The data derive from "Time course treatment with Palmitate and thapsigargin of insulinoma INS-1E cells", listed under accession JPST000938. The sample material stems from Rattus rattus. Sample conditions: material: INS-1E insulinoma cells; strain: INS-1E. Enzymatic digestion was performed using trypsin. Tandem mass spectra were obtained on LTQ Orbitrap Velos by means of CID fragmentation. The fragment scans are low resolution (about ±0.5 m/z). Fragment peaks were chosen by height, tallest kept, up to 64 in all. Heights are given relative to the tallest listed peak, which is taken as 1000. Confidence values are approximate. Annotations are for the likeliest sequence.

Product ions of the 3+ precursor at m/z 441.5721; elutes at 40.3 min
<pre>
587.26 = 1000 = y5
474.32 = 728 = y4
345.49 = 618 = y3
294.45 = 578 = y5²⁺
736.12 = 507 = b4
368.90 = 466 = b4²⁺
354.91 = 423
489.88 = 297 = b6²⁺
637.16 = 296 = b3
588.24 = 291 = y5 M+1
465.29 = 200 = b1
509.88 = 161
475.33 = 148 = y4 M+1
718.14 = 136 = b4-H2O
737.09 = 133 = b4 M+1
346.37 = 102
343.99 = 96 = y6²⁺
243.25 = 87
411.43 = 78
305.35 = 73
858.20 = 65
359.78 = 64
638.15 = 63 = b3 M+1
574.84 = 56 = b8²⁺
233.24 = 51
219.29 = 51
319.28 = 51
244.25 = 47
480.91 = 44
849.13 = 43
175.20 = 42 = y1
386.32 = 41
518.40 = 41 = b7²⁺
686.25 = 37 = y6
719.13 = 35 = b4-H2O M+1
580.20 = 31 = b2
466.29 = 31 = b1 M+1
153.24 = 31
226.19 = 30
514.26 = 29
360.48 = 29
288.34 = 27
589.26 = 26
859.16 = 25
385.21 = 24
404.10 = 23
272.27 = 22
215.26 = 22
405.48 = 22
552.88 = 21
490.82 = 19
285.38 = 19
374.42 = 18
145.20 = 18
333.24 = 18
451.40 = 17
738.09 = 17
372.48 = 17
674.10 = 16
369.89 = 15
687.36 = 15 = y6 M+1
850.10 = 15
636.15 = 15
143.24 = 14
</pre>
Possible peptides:
1. (itraq8)-C(cam)N(deam)GVLEGIR [98%]
Molecular formula: C48[13C]7H95N16[15N]O18S
Error: -1.7 ppm
Matched intensity: 75%
Cleavages seen: 8 of 8
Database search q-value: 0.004
Order not shown by the fragments: none